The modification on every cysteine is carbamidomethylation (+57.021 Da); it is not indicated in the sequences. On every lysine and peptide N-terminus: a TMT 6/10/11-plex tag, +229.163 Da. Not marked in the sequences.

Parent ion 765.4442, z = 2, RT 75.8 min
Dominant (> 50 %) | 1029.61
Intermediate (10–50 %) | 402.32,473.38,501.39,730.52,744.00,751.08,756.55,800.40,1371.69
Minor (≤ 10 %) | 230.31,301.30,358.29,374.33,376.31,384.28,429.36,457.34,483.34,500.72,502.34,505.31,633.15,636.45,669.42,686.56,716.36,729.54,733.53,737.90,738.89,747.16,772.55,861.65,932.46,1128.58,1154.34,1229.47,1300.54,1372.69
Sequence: ATVPAMPQEK
Assignment confidence: 0.99
Mods: only the fixed ones
Mass error: +3.2 ppm
Share of listed intensity explained: 73%
Cleavages seen: 8 of 9
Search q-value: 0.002
Measured neutral mass: 1528.874 Da
Stretches of unproven order: P7-Q8
Fragment annotation: b1 301.30; y1-H2O 358.29; a2 374.33; y1 376.31; b2-H2O 384.28; b2 402.32; a3 473.38; b3-H2O 483.34; b3 501.39; b3 iso1 502.34; y2 505.31; b5 669.42; y4 730.52; precursor-H2O++ 756.55; a6 772.55; b6 800.40; y5 861.65; y6 932.46; y7 1029.61; y8 1128.58

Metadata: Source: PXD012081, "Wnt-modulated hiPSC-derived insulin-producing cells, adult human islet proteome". Sample source (organism): Homo sapiens. Sample details: run type: fraction series; material: hiPSC-derived pancreatic endocrine cells and adult pancreatic islets (mixed in TMT pool); extract: basic pH reversed-phase peptide fraction. The peptides come from proteins digested with trypsin. MS/MS on Orbitrap Fusion, fragmentation by CID. Fragments were measured at unit resolution, so match them within 0.5 m/z.